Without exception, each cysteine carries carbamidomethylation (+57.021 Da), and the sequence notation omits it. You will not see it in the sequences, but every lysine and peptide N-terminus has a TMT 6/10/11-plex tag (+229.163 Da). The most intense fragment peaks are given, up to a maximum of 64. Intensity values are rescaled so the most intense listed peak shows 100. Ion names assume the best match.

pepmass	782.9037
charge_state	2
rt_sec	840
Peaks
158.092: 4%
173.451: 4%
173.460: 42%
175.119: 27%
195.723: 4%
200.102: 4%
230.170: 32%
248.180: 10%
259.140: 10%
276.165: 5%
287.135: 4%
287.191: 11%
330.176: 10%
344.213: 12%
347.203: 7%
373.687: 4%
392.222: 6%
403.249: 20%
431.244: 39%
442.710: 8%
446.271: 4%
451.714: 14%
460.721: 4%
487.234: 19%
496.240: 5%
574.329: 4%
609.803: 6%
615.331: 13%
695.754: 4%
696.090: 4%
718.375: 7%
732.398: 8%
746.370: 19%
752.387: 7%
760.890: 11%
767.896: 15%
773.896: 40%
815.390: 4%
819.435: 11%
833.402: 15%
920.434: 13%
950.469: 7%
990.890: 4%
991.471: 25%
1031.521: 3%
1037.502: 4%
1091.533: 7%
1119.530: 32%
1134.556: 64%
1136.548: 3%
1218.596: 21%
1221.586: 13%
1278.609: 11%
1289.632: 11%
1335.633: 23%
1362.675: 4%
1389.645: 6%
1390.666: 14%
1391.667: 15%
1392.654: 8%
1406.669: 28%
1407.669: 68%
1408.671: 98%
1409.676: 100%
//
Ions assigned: y(1)-NH3 at 158.092, y(1) at 175.119, internal AQ at 200.102, intact tag at 230.170, y(2)-NH3 at 259.140, y(2) at 276.165, internal SAQ at 287.135, b(1) at 287.191, y(3)-NH3 at 330.176, b(2) at 344.213, y(3) at 347.203, a(3) at 403.249, b(3) at 431.244, y(4) at 446.271, y(5) at 574.329, b(5) at 615.331, a(6) at 718.375, y(7) at 732.398, b(6) at 746.370, precursor-H2O 2+ at 773.896, b(7)-H2O at 815.390, y(8) at 819.435, b(7) at 833.402, b(8) at 920.434, y(9) at 950.469, b(9) at 991.471, y(10) at 1037.502, a(10) at 1091.533, b(10) at 1119.530, y(11) at 1134.556, b(11) at 1218.596, y(12) at 1221.586, y(13) at 1278.609, b(12) at 1289.632
Leading candidate: GGSPSMSSAQVATR
ID confidence: near certain, 99%
Chemical formula: C60[13C]4H110N19[15N]O23S; Monoisotopic mass: 1563.7878 Da; Error: +3.2 ppm; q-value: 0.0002; Taxon: Homo sapiens; Neutral mass: 1563.793 Da; Residues whose order the peaks leave open: none

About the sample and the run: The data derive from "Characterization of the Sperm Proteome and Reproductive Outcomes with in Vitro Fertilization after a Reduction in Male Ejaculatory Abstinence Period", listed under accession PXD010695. The sample originates from Homo sapiens. The sample: material: sperm from semen; clinical group: normal. Digestion of the proteins employed trypsin. Spectra were acquired by HCD fragmentation; the instrument was Orbitrap Fusion.